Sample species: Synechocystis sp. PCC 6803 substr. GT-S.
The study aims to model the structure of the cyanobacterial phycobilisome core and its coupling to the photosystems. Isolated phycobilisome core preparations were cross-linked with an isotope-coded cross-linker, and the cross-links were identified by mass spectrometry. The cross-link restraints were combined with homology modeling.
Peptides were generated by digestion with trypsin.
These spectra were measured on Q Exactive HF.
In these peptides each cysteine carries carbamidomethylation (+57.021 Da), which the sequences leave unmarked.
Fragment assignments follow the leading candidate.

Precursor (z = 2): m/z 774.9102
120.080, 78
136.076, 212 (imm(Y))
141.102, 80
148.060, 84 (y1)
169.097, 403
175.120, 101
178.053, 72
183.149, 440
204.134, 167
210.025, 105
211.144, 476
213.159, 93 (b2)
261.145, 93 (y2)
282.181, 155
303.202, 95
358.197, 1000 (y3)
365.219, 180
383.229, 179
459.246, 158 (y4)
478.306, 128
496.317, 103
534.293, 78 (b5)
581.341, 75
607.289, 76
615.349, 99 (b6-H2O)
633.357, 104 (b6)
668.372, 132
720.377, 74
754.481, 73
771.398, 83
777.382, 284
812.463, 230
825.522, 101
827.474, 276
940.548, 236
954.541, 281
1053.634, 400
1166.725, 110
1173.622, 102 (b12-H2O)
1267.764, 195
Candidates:
  LVTYGVVSGDVTPIE (99%)
Molecular formula: C70H113N15O24
Calculated monoisotopic mass: 1547.8083 Da
Precursor error: -1.6 ppm
Bonds covered: 7 of 14
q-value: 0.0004
Cleavage: one end was not made by the enzyme
Stretches of unproven order: L1-V2, T3-G5, V7-V11